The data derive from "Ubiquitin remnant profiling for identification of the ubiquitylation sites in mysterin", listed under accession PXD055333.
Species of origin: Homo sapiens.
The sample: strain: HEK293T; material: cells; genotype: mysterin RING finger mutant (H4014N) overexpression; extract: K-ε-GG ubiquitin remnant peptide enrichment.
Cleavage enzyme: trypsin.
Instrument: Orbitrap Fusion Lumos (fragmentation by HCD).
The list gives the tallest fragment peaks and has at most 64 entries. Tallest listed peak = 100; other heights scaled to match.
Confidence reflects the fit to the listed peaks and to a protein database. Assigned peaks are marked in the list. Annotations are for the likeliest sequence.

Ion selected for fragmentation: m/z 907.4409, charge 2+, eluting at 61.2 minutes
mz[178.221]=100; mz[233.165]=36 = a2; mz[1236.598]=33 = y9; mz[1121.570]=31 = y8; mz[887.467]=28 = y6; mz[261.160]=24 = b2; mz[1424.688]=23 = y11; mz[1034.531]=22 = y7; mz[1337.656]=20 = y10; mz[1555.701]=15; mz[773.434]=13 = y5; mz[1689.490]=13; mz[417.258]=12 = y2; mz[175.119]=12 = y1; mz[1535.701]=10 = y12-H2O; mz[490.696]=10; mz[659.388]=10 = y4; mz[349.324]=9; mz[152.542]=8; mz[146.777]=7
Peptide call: FLESTDSFNNELK[GG]R - confident, 99%
Mods: a diglycine remnant of ubiquitin on K13
Mass error: +1.7 ppm
Cleavages seen: 11 of 13
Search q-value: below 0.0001
Protein match: SWI/SNF-related matrix-associated actin-dependent regulator of chromatin subfamily E member 1 (SMARCE1, Q969G3)
Protein's organism: Homo sapiens
Observed mass: 1812.867 Da
Residues the ladder does not order: F1-L2, E11-L12